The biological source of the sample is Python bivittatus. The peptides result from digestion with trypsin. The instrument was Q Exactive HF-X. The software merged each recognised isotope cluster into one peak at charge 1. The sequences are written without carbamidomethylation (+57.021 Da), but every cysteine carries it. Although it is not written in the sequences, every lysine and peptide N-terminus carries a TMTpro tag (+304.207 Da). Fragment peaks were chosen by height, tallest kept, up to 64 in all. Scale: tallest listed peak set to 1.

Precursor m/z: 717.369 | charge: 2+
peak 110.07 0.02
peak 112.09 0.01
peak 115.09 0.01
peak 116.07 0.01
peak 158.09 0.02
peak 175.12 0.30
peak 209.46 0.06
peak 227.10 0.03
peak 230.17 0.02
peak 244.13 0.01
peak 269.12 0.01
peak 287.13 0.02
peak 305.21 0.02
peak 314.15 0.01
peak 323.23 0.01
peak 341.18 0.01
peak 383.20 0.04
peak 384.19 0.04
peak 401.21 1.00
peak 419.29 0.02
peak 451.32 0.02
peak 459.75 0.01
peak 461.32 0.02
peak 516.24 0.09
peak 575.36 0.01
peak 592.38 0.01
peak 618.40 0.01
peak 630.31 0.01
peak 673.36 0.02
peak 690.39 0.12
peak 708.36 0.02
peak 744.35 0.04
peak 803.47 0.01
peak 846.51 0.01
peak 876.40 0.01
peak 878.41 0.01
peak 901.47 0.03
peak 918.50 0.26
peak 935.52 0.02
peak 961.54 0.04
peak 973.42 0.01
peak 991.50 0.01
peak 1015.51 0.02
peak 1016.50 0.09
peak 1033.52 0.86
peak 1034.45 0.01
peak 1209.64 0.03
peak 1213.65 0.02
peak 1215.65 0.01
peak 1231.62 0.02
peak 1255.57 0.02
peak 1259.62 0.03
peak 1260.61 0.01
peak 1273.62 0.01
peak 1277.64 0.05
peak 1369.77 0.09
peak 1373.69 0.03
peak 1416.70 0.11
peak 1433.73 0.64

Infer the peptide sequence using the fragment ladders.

The neutral mass is 1432.723 Da for the 2+ precursor at m/z 717.369.

Take water plus a proton (19.018) as the start and read the y series from the C-terminus:
y1 175.12: +156.10 = R
y3 401.21: +226.09 = a gap that could be E + P
y4 516.24: +115.03 = D
y6 744.35: +228.11 = a gap that could be D + L/I, or E + V, or M + P
y8 973.42: +229.07 = a gap that could be D + N
Step from the last y ion to MH+: 460.31 = R with the terminal +304.21

Stepping through the b ions from the N-terminus, beginning from a proton (1.007):
b1 461.32: +460.31 = R with the terminal +304.21
b2 575.36: +114.04 = N
b3 690.39: +115.03 = D
b4 803.47: +113.08 = L/I
b5 918.50: +115.03 = D
b6 1033.52: +115.02 = D
b8 1259.62: +226.10 = a gap that could be E + P
Going from the last b ion to the whole peptide (MH+ minus water): 156.10 = R

Reading, N- to C-terminus: RNDLDD(226.10 Da)R (unresolved stretches are given as masses). L stands for leucine or isoleucine, which have the same mass.

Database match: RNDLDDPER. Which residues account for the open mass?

The gap of 226.10 is PE, calculated 226.095.
Peptide mass: 1432.723 Da (calculated).

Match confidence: confident, 99%
Labelled peaks:
175.12 → y_1
401.21 → y_3
516.24 → y_4
744.35 → y_6
973.42 → y_8
461.32 → b_1
575.36 → b_2
690.39 → b_3
803.47 → b_4
918.50 → b_5
459.75 → b_5^2
1033.52 → b_6
1259.62 → b_8
630.31 → b_8^2
158.09 → y_1-17
287.13 → y_2-17
383.20 → y_3-18
384.19 → y_3-17
673.36 → b_3-17
901.47 → b_5-17
1015.51 → b_6-18
1016.50 → b_6-17
1231.62 → a_8
708.36 → p-18^2
1433.73 → p
227.10 → internal PE
112.09 → imm R-17
305.21 → whole tag
1260.61 → b_8 M+1